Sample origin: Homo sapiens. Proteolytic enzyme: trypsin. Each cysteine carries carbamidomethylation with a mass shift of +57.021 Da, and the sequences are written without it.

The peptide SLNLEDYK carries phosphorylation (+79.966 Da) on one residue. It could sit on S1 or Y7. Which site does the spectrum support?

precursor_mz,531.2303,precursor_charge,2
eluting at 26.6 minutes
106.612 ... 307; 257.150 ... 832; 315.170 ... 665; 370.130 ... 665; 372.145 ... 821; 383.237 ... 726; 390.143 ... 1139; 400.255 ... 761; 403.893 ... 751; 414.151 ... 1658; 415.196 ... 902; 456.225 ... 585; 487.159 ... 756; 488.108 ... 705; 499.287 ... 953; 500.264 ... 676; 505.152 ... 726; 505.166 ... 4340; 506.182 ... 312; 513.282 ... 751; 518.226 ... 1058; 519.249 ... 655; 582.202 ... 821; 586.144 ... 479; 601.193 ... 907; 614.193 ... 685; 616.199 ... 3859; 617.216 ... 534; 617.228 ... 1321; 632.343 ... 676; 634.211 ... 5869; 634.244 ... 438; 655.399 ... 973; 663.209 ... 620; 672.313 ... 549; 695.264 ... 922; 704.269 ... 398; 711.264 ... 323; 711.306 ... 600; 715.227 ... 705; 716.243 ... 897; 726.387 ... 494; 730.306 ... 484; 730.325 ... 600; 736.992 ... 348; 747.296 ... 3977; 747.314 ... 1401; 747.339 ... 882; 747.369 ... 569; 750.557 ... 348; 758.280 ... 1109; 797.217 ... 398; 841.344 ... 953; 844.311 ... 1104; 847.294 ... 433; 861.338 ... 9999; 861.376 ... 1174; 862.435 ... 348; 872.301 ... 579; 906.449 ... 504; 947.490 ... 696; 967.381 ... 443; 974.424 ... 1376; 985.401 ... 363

The site turns out to be Y7: SLNLEDY[Phospho]K. The ions y_3 at 505.166, y_4 at 634.211 and y_6 at 861.338 fit Y7 and not S1.

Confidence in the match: 99%
Interpreted peaks: b_3 = 315.17 | y_2 = 390.14 | y_3-H2O = 487.16 | internal EDY[Phospho] = 488.11 | y_3 = 505.17 | internal LEDY[Phospho] = 601.19 | y_4-H2O = 616.20 | y_4 = 634.21 | y_5 = 747.30 | y_6-NH3 = 844.31 | y_6 = 861.34 | y_7 = 974.42